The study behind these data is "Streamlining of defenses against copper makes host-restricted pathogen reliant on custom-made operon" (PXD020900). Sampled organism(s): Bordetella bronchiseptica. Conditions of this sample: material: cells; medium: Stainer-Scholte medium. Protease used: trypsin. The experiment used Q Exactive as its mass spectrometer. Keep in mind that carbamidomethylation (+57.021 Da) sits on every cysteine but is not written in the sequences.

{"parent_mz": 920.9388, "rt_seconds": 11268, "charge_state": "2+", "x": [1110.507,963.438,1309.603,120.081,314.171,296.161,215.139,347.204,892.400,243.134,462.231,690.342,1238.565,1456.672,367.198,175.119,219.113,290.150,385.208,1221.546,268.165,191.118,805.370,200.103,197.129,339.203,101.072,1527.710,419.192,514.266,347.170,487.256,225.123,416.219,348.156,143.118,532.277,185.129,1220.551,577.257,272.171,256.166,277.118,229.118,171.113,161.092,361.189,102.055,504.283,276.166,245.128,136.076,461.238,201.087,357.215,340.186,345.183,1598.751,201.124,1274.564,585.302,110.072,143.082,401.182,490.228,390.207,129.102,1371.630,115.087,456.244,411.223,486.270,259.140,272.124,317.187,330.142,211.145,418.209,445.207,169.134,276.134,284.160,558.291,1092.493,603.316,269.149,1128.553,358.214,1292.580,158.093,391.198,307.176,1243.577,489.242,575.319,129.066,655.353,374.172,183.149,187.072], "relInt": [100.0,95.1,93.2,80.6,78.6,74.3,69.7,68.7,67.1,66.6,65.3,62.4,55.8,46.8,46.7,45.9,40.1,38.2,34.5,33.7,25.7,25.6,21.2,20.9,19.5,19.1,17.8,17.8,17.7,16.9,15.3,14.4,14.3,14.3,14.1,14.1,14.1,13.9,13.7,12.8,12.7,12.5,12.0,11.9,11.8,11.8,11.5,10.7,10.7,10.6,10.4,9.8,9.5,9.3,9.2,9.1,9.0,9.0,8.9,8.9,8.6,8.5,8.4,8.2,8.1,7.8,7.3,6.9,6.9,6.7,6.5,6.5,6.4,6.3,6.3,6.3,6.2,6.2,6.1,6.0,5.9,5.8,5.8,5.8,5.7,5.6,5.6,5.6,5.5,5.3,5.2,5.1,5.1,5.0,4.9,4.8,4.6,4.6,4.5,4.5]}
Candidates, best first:
  ELAAFAQFASDLDDATR, probability 99%
PTMs: none
Monoisotopic mass: 1839.8639 Da
Explained intensity: 80%
Bonds covered: 15 of 16
Order taken from the database: E1-L2
Fragment annotation: [(101.072, "imm Q"), (102.055, "a1"), (115.087, "internal AA-CO"), (120.081, "imm F"), (143.082, "internal AA"), (158.093, "y1-NH3"), (175.119, "y1"), (185.129, "internal LA"), (187.072, "internal DA"), (191.118, "internal AF-CO"), (200.103, "internal AQ"), (201.124, "internal DL-CO"), (215.139, "a2"), (219.113, "internal AF"), (225.123, "b2-H2O"), (229.118, "internal DL"), (243.134, "b2"), (256.166, "internal LAA"), (259.140, "y2-NH3"), (276.134, "internal QF"), (276.166, "y2"), (290.150, "internal AAF"), (296.161, "b3-H2O"), (314.171, "b3"), (347.170, "internal FAQ"), (347.204, "y3"), (357.215, "a4"), (361.189, "internal AAFA"), (367.198, "b4-H2O"), (385.208, "b4"), (418.209, "internal AFAQ"), (445.207, "y4-NH3"), (462.231, "y4"), (504.283, "a5"), (514.266, "b5-H2O"), (532.277, "b5"), (575.319, "a6"), (577.257, "y5"), (585.302, "b6-H2O"), (603.316, "b6"), (690.342, "y6"), (805.370, "y7"), (892.400, "y8"), (963.438, "y9"), (1092.493, "y10-H2O"), (1110.507, "y10"), (1220.551, "y11-H2O"), (1221.546, "y11-NH3"), (1238.565, "y11"), (1292.580, "y12-NH3"), (1309.603, "y12"), (1456.672, "y13"), (1527.710, "y14"), (1598.751, "y15")]